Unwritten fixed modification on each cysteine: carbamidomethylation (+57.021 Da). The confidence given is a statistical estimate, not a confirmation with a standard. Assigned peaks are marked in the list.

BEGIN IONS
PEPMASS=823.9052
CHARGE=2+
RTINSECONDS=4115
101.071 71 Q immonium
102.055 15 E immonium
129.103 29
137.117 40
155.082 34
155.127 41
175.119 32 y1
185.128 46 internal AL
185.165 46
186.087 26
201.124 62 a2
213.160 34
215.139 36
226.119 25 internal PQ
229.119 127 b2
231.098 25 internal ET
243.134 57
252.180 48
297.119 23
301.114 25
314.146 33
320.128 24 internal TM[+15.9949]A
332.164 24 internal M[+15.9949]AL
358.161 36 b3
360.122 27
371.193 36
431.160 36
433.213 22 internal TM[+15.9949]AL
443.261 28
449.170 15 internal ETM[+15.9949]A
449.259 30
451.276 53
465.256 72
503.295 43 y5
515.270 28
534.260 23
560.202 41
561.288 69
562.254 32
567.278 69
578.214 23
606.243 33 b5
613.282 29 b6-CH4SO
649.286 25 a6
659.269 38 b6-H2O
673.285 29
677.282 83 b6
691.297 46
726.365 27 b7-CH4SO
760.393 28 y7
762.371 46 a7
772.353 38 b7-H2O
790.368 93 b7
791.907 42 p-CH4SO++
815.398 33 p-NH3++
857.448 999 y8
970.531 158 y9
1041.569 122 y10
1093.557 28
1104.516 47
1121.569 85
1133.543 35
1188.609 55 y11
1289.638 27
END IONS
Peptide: VEETM[+15.9949]ALPQEGSLAR
How sure: very high
Molecular formula: C68H115N19O26S
Bonds covered: 9 of 14
Protein: Dynamin-binding protein (DNMBP, Q6XZF7)
Organism: Homo sapiens
Observed mass: 1645.796 Da

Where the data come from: Species: Homo sapiens. Conditions of this sample: material: cells; strain: 143B.TK- and its rho0 derivative (mixed); method: SILAC labelling, Q Exactive; silac mix: rho0 cells versus parental 143B.TK- cells. Protein cleavage by trypsin. Peptides were fragmented with HCD.